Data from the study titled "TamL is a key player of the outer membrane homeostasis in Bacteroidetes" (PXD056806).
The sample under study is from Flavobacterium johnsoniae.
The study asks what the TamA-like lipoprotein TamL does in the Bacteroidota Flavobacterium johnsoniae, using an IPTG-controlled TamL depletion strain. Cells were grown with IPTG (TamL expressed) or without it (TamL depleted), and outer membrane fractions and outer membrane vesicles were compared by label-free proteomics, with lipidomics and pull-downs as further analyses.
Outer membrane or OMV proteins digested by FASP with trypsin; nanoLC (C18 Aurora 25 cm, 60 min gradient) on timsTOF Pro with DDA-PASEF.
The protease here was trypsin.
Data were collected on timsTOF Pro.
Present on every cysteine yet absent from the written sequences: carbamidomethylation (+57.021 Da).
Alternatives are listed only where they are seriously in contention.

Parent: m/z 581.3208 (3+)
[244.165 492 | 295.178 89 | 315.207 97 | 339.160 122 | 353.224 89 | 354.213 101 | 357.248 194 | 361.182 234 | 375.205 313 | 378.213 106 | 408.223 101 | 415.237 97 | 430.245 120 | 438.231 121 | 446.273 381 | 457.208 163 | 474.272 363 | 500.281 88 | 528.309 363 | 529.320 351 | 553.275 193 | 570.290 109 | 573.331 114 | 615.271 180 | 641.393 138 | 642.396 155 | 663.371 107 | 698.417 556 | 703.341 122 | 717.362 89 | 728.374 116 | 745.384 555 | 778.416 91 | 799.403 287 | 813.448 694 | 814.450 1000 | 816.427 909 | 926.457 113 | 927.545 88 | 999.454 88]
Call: LFNVVGDAIDGLGNLPK
Probability correct: 99%
Molecular formula: C79H128N20O24 | Monoisotopic mass: 1740.9410 Da | Error: -0.3 ppm | Matched intensity: 57% | Source protein: ATP synthase subunit beta (atpD, A5FLS1) | Measured neutral mass: 1740.941 Da | Residues the ladder does not order: L1-N3, G6-D7, G13-N14, P16-K17
Ions assigned:
[244.165 492 (y2) | 295.178 89 (n/a) | 315.207 97 (n/a) | 339.160 122 (n/a) | 353.224 89 (n/a) | 354.213 101 (n/a) | 357.248 194 (y3) | 361.182 234 (n/a) | 375.205 313 (b3) | 378.213 106 (n/a) | 408.223 101 (n/a) | 415.237 97 (n/a) | 430.245 120 (n/a) | 438.231 121 (n/a) | 446.273 381 (a4) | 457.208 163 (n/a) | 474.272 363 (b4) | 500.281 88 (n/a) | 528.309 363 (y5) | 529.320 351 (n/a) | 553.275 193 (n/a) | 570.290 109 (n/a) | 573.331 114 (b5) | 615.271 180 (n/a) | 641.393 138 (y6) | 642.396 155 (n/a) | 663.371 107 (n/a) | 698.417 556 (y7) | 703.341 122 (n/a) | 717.362 89 (n/a) | 728.374 116 (b7-NH3) | 745.384 555 (b7) | 778.416 91 (n/a) | 799.403 287 (b8-NH3) | 813.448 694 (y8) | 814.450 1000 (n/a) | 816.427 909 (b8) | 926.457 113 (n/a) | 927.545 88 (n/a) | 999.454 88 (n/a)]